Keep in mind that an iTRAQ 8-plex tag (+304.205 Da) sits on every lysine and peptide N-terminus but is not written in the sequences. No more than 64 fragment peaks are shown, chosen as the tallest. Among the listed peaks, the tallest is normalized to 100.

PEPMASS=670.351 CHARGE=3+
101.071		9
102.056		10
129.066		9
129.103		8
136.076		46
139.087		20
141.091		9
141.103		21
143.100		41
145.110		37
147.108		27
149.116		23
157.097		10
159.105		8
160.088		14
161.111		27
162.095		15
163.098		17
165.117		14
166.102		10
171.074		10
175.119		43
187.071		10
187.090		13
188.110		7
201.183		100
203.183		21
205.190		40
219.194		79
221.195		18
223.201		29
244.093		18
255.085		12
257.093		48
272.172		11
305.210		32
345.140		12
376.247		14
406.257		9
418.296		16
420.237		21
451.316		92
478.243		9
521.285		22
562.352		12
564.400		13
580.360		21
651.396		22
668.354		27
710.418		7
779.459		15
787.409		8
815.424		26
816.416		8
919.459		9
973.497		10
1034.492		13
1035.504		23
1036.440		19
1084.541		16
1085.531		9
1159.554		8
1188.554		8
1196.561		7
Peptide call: TDFFTGADAGAAEK
Est. probability: 99%
PTMs: only the fixed ones; Molecular formula: C75[13C]14H137N21[15N]2O29; Calculated mass: 2008.0363 Da; Explained intensity: 23%
Marked peaks: Imm-E = 102.06, cleaved tag = 305.21, b1 = 406.26, y1 = 451.32, b2 = 521.29, y2-18 = 562.35, y2 = 580.36, y3 = 651.40, b3 = 668.35, y5 = 779.46, b4 = 815.42, b6 = 973.50, b8 = 1159.55

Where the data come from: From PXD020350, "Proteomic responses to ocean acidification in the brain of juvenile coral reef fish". Origin (species): Acanthochromis polyacanthus. The study examines how elevated CO2 (short-term, long-term developmental and inter-generational exposure) affects the brain proteome of 5-week-old juvenile spiny damselfish whose parents were either behaviourally sensitive or tolerant to elevated CO2. Pools of three brains per treatment and parental phenotype were labelled with iTRAQ 8-plex, giving two experiments (two family lines) each mixing four CO2 treatments for two parental phenotypes. Experimental condition: material: whole brain; time: juvenile, 5 weeks old; extract: protein, tryptic peptides, SCX fractionated; mixed channels: control and elevated CO2 (short-term, long-term, inter-generational) for sensitive and tolerant parental phenotypes. Proteolytic enzyme: trypsin. Data acquired on Q Exactive HF.